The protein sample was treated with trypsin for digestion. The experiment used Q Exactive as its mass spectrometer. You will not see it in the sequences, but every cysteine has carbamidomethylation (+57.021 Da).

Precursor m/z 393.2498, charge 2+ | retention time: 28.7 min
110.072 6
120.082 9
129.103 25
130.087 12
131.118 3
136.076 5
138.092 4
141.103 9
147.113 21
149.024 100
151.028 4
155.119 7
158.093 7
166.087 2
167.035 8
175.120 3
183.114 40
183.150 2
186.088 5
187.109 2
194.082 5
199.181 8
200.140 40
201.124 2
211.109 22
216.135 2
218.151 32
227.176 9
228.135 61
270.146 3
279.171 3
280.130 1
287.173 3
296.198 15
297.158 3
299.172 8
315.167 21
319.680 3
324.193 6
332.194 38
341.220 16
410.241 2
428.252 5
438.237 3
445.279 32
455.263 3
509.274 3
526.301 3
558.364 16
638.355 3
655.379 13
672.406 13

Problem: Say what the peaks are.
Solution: 228.135 -> b2; 200.140 -> a2; 332.194 -> y3; 445.279 -> y4; 218.151 -> y2; 129.103 -> y1-H2O; 211.109 -> b2-NH3; 147.113 -> y1; 315.167 -> y3-NH3; 341.220 -> b3; 558.364 -> y5; 672.406 -> y6; 655.379 -> y6-NH3; 130.087 -> y1-NH3; 227.176 -> int. IL; 299.172 -> int. LNA; 199.181 -> int. IL-CO; 158.093 -> int. NA-CO; 324.193 -> b3-NH3; 186.088 -> int. NA; 428.252 -> y4-NH3; 455.263 -> int. NILN; 201.124 -> y2-NH3

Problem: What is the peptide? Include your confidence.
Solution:
#1 LNILNAK 99%

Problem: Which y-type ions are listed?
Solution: y1, y2, y3, y4, y5 and y6.

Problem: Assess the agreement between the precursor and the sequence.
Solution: From the calculated m/z, 393.2476, an error of +5.5 ppm follows.

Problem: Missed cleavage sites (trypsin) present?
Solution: No missed sites.

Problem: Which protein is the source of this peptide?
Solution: Serpin family D member 1 (SERPIND1, F7BM31), residues 123 to 129.